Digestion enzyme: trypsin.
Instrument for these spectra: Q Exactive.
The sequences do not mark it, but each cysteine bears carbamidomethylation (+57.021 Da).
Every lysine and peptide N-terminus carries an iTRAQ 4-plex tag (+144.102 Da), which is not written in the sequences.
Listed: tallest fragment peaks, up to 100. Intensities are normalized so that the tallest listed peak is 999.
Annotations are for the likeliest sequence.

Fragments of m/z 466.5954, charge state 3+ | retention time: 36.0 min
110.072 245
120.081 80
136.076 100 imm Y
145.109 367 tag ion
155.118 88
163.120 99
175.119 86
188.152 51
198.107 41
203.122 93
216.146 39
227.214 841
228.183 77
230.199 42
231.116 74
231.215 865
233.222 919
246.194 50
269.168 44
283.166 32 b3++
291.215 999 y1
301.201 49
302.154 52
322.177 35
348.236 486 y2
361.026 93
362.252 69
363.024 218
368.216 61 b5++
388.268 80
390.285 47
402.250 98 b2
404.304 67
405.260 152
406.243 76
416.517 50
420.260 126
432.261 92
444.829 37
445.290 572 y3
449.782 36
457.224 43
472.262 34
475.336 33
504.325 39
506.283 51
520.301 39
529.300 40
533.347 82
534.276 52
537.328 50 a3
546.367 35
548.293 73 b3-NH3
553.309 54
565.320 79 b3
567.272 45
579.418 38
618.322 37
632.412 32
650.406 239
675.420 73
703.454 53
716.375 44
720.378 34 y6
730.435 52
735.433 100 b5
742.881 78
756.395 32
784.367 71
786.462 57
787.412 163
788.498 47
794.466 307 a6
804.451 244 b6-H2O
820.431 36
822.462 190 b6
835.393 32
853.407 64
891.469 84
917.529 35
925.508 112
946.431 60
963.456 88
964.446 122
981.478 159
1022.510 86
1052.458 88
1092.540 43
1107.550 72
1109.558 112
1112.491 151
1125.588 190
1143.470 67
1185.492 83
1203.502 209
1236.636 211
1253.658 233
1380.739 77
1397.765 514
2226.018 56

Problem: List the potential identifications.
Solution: RTYIGSMPGK (highly likely, 90%)

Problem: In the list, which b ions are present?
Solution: b2, b3, b5 and b6.

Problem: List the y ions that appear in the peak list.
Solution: y1, y2, y3 and y6.

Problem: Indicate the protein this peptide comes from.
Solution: Lon protease (lon, A0A6G7API9), residues 399 to 408 (other genes whose proteins hold it: 1).

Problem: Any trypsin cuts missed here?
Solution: Number missed: 1, directly after R1.